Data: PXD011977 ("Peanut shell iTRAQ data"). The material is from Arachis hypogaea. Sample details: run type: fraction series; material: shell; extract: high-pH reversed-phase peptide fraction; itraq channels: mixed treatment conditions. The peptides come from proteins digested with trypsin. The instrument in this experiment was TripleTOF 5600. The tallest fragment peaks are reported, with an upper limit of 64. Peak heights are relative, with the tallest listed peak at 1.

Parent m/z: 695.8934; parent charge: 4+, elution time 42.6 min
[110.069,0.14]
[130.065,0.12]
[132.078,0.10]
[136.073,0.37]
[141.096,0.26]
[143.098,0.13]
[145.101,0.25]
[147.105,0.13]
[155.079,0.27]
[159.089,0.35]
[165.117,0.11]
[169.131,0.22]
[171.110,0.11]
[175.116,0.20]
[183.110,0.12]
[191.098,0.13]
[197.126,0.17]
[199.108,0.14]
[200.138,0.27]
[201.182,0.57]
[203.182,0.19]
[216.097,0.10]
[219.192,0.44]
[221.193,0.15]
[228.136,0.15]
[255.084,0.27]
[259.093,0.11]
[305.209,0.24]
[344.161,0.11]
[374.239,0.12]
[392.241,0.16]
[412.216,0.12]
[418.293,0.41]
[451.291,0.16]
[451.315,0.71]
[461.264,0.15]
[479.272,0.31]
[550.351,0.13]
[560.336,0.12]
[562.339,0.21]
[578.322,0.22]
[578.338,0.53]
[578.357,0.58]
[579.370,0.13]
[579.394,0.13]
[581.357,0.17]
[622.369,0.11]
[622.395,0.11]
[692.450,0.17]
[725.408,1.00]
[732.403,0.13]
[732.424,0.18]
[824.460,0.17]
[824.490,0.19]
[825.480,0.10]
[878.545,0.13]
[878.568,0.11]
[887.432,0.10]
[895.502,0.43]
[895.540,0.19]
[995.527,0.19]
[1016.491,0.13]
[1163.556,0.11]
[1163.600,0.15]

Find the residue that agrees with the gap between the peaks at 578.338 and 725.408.
The residue matching the gap of 147.070 is phenylalanine (F), residue mass 147.068.

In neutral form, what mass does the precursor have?
Applying (m/z − 1.00728) × 4 yields 2779.544 Da.

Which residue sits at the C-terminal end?
Lysine (K).

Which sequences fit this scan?
#1 (itraq8)-SSVFVAPTPGMPVSQIWIQK(itraq8) (very high)

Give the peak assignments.
451.32 (y1), 579.37 (y2), 692.45 (y3), 878.55 (y4), 560.34 (y6++), 392.24 (b1), 479.27 (b2), 578.34 (b3), 725.41 (b4), 824.49 (b5), 895.50 (b6), 562.34 (y2-NH3), 461.26 (b2-H2O), 550.35 (a3), 412.22 (internal-PVSQ), 159.09 (W immonium), 305.21 (tag ion)

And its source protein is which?
Coatomer subunit alpha (Ahy_B03g068055, A0A445A8G9), residues 899 to 918; it is shared, with other genes numbering 1.

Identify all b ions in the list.
b1, b2, b3, b4, b5 and b6.

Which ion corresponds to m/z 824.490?
m/z 824.490: b5, the first 5 residues (SSVFV), charge 1+.